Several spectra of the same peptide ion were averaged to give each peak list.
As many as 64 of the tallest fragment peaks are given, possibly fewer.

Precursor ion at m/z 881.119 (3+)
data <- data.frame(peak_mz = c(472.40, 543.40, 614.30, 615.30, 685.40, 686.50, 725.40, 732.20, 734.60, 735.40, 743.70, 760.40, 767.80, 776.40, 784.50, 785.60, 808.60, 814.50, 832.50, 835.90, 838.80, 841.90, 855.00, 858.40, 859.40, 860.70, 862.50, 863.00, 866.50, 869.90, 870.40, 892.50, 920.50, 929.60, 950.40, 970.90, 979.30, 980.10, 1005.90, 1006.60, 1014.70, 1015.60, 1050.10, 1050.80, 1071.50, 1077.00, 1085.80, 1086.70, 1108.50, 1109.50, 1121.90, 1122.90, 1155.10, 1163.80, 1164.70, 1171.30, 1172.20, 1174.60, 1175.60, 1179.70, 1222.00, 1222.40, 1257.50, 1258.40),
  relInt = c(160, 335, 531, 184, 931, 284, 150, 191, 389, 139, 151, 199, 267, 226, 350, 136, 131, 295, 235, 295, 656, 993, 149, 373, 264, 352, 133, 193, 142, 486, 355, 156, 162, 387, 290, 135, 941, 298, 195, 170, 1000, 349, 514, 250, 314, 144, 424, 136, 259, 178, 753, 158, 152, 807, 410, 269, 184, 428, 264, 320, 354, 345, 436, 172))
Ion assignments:
y_4: 472.40
y_5: 543.40
y_6 or b_6: 614.30
y_7: 685.40
y_7 13C: 686.50
b_7-H2O or b_13-H2O(2+): 725.40
y_13(2+): 732.20
b_13(2+): 734.60
y_14(2+): 767.80
b_21(3+): 776.40
y_8: 784.50
y_8 13C: 785.60
b_14(2+): 814.50
y_23(3+): 838.80
b_8: 858.40
b_8 13C: 859.40
y_16(2+): 892.50
b_16-H2O(2+): 920.50
b_16(2+): 929.60
y_17(2+): 950.40
b_17(2+): 979.30
b_19(2+): 1050.10
y_19(2+): 1071.50
b_20(2+): 1085.80
b_10: 1108.50
b_10 13C: 1109.50
y_20(2+): 1121.90
b_21(2+): 1163.80
y_21(2+): 1171.30
y_11: 1174.60
y_11 13C: 1175.60
b_11: 1179.70
y_22(2+): 1222.00
y_23(2+): 1257.50
What it could be:
1. KATVTLEDHLAC[+57.0215]KC[+57.0215]ETVAAARPVT (99%)
Mods: carbamidomethylation on C12 and carbamidomethylation on C14 | Bond coverage: 16 of 23 | Order not fixed by the main ion series: L6-E7, H9-L10, C12-K13, E15-T16, P22-T24

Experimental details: The sample derives from Homo sapiens. Fragmentation = CID. The fragment scans are low resolution (about ±0.5 m/z).